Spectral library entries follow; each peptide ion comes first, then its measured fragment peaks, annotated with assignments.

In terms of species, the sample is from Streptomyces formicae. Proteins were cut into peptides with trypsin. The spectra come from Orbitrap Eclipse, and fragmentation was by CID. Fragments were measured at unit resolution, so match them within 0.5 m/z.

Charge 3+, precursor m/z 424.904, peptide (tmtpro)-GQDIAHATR
242.65; 44 (y4^2) | 243.09; 7 | 276.17; 6 (y2) | 278.09; 17 (y5^2) | 278.72; 5 | 303.13; 8 (b3^2) | 334.72; 52 (y6^2) | 335.23; 9 | 345.65; 16 | 347.21; 35 (y3) |
359.60; 9 (b4^2) | 362.21; 6 (b1) | 392.18; 5 (y7^2) | 398.49; 5 | 398.93; 5 | 407.16; 8 | 416.00; 58 | 418.97; 22 (precursor-H2O^3) | 419.44; 6 | 449.77; 7 |
463.70; 12 (b6^2) | 484.26; 55 (y4) | 485.21; 12 (y4 iso1) | 490.32; 12 (b2) | 499.21; 7 (b7^2) | 522.38; 10 | 549.74; 5 (b8^2) | 555.31; 58 (y5) | 556.27; 14 (y5 iso1) | 556.77; 11 |
558.21; 10 | 558.78; 8 | 559.28; 7 | 604.30; 7 | 605.31; 100 (b3) | 606.22; 17 (b3 iso1) | 623.33; 7 | 718.45; 17 (b4) | 789.44; 19 (b5) | 790.39; 6 (b5 iso1)
Reliability: 0.99

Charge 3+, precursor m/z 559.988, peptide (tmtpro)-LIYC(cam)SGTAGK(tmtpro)
331.69; 2 | 340.71; 2 | 356.11; 2 | 360.24; 9 (y5-H2O^2) | 403.69; 6 (y6-H2O^2) | 404.19; 2 | 425.72; 3 | 427.77; 4 | 451.32; 15 (y1) | 483.78; 4 (y7-H2O^2) |
490.75; 4 (b6-H2O^2) | 507.31; 4 | 508.32; 87 (y2) | 508.81; 3 | 509.34; 13 | 517.66; 9 | 531.39; 6 (b2) | 536.27; 4 | 539.40; 8 | 541.38; 20 (b7-H2O^2) |
548.09; 31 | 550.32; 18 (b7^2) | 550.89; 6 | 553.99; 34 (precursor-H2O^3) | 562.82; 9 | 576.29; 5 | 576.83; 100 (b8-H2O^2) | 577.33; 30 | 579.37; 12 (y3) | 585.82; 24 (b8^2) |
586.33; 8 | 605.37; 6 (b9-H2O^2) | 605.85; 2 | 614.49; 16 (b9^2) | 626.28; 2 | 694.42; 6 (b3) | 719.44; 3 (y5-H2O) | 806.47; 4 (y6-H2O) | 854.45; 7 (b4) | 941.49; 5 (b5)
Reliability: 0.99

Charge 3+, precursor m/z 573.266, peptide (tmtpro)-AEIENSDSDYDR
290.13; 17 (y2) | 374.18; 25 | 420.21; 10 (y7-H2O^2) | 431.21; 17 | 453.20; 23 (y3) | 474.79; 50 (b6^2) | 475.29; 15 | 477.18; 22 | 477.79; 30 | 486.25; 36 (y8^2) |
505.35; 29 (b2) | 519.77; 12 | 520.70; 53 | 523.24; 10 (b7-H2O^2) | 523.92; 20 | 529.26; 9 | 532.26; 17 (b7^2) | 532.93; 13 | 542.17; 11 | 550.73; 10 (y9^2) |
555.30; 98 | 556.30; 9 | 561.48; 100 | 561.99; 29 | 564.13; 16 | 564.72; 10 | 568.19; 9 (y4) | 618.40; 47 (b3) | 619.39; 12 (b3 iso1) | 624.89; 10 |
655.29; 34 (y5) | 747.48; 53 (b4) | 748.44; 14 (b4 iso1) | 770.32; 36 (y6) | 771.23; 11 (y6 iso1) | 857.34; 19 (y7) | 861.51; 11 (b5) | 953.39; 10 (y8-H2O) | 954.41; 11 (y8-NH3) | 971.39; 13 (y8)
Reliability: 0.99